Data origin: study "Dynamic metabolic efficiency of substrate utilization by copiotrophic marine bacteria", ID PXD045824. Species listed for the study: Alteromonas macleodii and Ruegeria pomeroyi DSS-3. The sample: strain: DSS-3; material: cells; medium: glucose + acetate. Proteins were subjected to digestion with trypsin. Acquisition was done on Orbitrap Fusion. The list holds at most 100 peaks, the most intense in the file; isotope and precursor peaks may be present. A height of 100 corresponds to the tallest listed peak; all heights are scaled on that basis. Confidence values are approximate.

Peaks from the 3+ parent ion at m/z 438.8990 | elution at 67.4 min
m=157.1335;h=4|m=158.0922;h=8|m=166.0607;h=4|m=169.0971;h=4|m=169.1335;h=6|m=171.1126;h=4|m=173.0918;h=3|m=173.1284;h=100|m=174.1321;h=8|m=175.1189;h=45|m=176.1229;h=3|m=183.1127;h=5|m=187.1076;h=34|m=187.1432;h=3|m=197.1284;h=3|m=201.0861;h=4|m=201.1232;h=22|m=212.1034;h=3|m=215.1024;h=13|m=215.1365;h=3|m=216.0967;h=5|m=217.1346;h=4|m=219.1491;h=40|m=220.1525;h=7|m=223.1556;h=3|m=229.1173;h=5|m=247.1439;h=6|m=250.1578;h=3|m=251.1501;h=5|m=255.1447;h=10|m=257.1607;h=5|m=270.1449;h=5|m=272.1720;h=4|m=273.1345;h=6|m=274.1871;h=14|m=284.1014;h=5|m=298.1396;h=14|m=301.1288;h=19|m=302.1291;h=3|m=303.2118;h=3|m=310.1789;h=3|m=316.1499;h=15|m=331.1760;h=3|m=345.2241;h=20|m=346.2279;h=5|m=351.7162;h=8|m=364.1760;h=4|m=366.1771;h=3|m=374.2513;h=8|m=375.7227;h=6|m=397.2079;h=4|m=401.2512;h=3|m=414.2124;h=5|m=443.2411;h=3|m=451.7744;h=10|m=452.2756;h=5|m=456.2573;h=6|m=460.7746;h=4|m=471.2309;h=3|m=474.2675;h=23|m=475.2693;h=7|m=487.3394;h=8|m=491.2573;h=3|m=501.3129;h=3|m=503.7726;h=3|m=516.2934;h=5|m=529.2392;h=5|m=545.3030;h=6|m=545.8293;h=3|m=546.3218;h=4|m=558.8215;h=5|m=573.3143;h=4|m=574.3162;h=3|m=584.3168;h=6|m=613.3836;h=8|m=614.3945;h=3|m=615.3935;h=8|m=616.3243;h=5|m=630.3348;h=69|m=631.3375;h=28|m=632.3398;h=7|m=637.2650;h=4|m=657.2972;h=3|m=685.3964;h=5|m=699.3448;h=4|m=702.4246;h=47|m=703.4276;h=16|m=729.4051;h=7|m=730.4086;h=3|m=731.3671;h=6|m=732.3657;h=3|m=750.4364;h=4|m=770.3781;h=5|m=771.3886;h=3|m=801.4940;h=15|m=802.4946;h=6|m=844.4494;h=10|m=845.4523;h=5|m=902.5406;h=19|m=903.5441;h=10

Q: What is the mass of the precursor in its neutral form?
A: By the relation M = (m/z − 1.00728) × 3, M is 1313.675 Da.

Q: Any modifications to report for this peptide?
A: None.

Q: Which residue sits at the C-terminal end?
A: R (arginine).

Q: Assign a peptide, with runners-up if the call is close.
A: GLYHLDAAEAVR
Confidence: 0.99
Close rivals: n/a

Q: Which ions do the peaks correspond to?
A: 175.12 y1, 474.27 y4, 345.22 y3, 274.19 y2, 844.45 y8, 158.09 y1-NH3, 475.27 y4+i, 584.32 b5, 731.37 y7, 545.30 y5, 456.26 y4-H2O, 770.38 b7, 257.16 y2-NH3, 529.24 int(YHLD), 845.45 y8+i, 346.23 y3+i, 414.21 y8-NH3^2, 171.11 b2, 699.34 b6, 366.18 int(HLD), 471.23 b4, 732.37 y7+i, 491.26 y9^2, 443.24 a4, 771.39 b7+i, 176.12 y1+i

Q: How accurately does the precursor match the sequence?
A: The error is +1.8 ppm relative to the theoretical m/z of 438.8982.

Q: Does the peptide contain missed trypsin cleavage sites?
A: Missed cleavages: none.